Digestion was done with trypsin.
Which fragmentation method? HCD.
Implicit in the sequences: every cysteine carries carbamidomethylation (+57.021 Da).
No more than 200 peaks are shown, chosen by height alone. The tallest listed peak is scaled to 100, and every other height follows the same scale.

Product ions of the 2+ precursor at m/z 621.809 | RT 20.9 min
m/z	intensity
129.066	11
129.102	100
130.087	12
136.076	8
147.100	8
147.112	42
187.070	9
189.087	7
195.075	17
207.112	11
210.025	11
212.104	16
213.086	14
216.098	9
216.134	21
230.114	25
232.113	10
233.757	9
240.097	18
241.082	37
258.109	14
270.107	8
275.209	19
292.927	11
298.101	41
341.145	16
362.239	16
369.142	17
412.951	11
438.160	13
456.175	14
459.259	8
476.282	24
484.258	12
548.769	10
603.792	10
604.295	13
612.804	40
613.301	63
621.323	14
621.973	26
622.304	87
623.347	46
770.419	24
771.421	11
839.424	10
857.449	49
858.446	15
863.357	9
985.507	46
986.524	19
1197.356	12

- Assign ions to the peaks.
  147.112 -> y1 +K, 275.209 -> y2 +K, 362.239 -> y3 +S, 476.282 -> y4 +N, 770.419 -> y6 +FF, 857.449 -> y7 +S, 985.507 -> y9 +GA, 258.109 -> b2 +QE, 129.102 -> y1-H2O, 130.087 -> y1-NH3, 459.259 -> y4-NH3, 484.258 -> y9-H2O++, 548.769 -> y10-H2O++, 240.097 -> b2-H2O, 241.082 -> b2-NH3, 298.101 -> b3-NH3, 369.142 -> b4-NH3, 456.175 -> b5-NH3, 863.357 -> b8-H2O, 230.114 -> a2, 612.804 -> parent-H2O++, 613.301 -> parent-NH3++, 129.066 -> internal-GA, 187.070 -> internal-EG, 216.098 -> internal-GAS, 216.134 -> internal-SK, 771.421 -> y6 M+1, 858.446 -> y7 M+1

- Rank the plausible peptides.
  1. QEGASFFNSKK	0.99

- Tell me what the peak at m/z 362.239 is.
  m/z 362.239 represents y3, namely the last 3 residues (SKK), charge 1+.

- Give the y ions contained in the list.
  y1, y2, y3, y4, y6, y7 and y9.